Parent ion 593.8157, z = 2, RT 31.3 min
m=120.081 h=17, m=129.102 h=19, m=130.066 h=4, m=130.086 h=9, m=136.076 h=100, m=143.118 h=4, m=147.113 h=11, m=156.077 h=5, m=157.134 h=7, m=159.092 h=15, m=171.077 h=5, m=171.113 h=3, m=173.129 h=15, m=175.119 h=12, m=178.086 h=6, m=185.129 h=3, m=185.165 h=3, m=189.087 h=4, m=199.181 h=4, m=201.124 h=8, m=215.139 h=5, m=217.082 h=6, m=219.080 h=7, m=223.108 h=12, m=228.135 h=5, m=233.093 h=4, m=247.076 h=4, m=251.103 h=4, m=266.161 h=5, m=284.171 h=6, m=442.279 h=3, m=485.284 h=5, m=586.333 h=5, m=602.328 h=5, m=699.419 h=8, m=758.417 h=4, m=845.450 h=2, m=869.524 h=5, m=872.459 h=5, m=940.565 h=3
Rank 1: DMAGLLTPAAAR (good)
Chemical formula: C50H87N15O16S
Theoretical neutral mass: 1185.6176 Da
Intensity explained: 14%
Observed mass: 1185.617 Da
Peak assignments:
mz,ion
175.119,y1
485.284,y5
586.333,y6
699.419,y7
869.524,y9
940.565,y10
247.076,b2
219.080,a2

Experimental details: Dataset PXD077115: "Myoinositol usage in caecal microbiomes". The sample is from Gallus gallus. Sample details: material: enrichment culture cell pellet from caecal digesta; treatment: 13C-labelled myo-inositol, 1 mM; dose: 1 mM; time: 8 hour incubation; medium: anaerobic minimal medium, 39 °C. Proteolysis: trypsin. Fragmentation by HCD; spectra measured on Q Exactive HF.